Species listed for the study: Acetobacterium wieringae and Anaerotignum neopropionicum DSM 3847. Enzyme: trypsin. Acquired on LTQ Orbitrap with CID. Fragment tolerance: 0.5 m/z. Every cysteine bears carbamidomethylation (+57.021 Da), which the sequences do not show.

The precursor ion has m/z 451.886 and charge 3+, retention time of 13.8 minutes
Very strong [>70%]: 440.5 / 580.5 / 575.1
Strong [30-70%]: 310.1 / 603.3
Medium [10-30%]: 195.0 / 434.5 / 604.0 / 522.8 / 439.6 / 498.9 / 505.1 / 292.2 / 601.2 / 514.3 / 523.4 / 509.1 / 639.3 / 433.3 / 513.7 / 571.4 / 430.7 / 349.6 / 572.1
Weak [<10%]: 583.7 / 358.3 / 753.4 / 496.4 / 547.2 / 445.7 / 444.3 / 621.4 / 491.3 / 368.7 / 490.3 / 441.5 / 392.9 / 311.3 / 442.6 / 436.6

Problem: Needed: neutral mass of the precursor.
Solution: Multiplying (m/z − 1.00728) by 3 gives a neutral mass of 1352.636 Da.

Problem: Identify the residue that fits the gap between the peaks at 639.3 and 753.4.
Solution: The separation is 114.1, consistent with asparagine (N) at residue mass 114.0.

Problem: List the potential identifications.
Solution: GHYDKNSIEYK
Est. probability: 99%

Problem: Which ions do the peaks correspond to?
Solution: 195.0 = b2 | 292.2 = b5-H2O++ or y2-H2O | 310.1 = y2 | 358.3 = b6++ | 498.9 = y8++ | 513.7 = b9-H2O++ | 522.8 = b9++ | 571.4 = y9-H2O++ | 580.5 = y9++ | 601.2 = b5 | 639.3 = y5 | 753.4 = y6